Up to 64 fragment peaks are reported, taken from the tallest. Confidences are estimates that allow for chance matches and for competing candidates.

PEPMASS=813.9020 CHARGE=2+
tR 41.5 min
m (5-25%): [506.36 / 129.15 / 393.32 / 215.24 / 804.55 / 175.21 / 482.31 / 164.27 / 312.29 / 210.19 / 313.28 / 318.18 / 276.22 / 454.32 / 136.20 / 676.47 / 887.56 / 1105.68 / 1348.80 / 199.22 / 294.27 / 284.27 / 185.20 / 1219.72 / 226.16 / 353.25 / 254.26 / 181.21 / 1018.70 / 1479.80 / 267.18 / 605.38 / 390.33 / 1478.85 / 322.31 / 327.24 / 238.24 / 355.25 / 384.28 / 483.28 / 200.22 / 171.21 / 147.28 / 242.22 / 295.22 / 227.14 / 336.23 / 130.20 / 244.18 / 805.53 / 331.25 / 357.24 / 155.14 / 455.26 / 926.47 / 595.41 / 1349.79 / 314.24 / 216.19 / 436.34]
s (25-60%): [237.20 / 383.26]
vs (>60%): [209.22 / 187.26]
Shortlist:
- TIENSM[Oxidation]MQAVIAFR (55%)
- TIENSMM[Oxidation]QAVIAFR (40%)
The doubt is over which residue is modified.
From protein: Larval-specific very high density lipoprotein precursor (726182, A0A7M6UWP8) | Precursor neutral mass: 1625.789 Da
Fragment annotation (first sequence): y1 at 175.21; a2 at 187.26; b2 at 215.24; y2 at 322.31; b3-NH3 at 327.24; y3 at 393.32; y4 at 506.36; y5 at 605.38; y6 at 676.47; y7 at 804.55; y7+i at 805.53

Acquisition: Sample species: Apis mellifera. Peptides were produced with trypsin as the protease. Instrument = Orbitrap Exploris 240; fragmentation = HCD. Fragment masses are of low resolution, good to about 0.5 m/z.